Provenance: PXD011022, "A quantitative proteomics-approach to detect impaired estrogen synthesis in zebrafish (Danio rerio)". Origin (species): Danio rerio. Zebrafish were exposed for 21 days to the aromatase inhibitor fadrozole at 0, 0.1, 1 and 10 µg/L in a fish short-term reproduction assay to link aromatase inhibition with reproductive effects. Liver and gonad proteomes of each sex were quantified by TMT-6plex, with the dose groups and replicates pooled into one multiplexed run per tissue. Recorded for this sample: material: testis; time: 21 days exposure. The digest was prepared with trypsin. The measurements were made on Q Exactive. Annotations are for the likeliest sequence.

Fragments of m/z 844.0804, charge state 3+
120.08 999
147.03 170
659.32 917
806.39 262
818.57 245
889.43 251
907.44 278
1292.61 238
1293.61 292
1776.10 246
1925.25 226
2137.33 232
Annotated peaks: imm(F) = 120.08, b4 = 659.32, y12 13C = 1293.61, b6 = 907.44, b5 = 806.39, b6-H2O = 889.43, y12 = 1292.61
Matches:
  [+229.1629]-QEGDFTLFAPTDEAFAGLSER 0.60
Neutral mass: 2529.219 Da